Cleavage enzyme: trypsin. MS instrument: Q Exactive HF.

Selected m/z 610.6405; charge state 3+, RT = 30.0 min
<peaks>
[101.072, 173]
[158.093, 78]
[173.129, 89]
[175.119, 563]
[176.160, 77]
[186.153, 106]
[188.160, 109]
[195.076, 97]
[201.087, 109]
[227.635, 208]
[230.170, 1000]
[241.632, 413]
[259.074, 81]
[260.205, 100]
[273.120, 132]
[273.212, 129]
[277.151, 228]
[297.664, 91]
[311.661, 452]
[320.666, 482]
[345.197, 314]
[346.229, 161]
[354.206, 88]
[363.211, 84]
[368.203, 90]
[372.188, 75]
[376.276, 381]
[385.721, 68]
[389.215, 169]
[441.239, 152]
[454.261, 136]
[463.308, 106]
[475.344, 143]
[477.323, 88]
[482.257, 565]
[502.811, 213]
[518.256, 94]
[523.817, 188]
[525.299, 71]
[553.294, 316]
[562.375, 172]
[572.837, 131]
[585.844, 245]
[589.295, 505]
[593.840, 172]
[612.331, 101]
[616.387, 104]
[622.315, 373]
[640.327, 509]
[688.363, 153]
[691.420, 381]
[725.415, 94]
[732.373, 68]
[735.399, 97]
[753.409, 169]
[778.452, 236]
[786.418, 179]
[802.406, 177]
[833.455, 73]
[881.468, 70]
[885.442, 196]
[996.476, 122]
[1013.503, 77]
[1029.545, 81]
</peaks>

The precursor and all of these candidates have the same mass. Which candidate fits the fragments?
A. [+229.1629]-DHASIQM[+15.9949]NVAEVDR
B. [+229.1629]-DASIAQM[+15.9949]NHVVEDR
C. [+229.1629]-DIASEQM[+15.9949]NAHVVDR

Answer: A

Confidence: firm, 99%
Peak annotations: 175.12: y1; 389.22: y3; 518.26: y4; 589.30: y5; 688.36: y6; 802.41: y7; 345.20: b1; 482.26: b2; 241.63: b2++; 553.29: b3; 277.15: b3++; 640.33: b4; 320.67: b4++; 753.41: b5; 881.47: b6; 441.24: b6++; 158.09: y1-NH3; 273.12: y2-NH3; 372.19: y3-NH3; 885.44: y8-CH4SO; 1013.50: y9-CH4SO; 622.32: b4-H2O; 311.66: b4-H2O++; 735.40: b5-H2O; 368.20: b5-H2O++; 454.26: a2; 525.30: a3; 612.33: a4; 725.42: a5; 201.09: int AE; 101.07: imm Q; 230.17: tag ion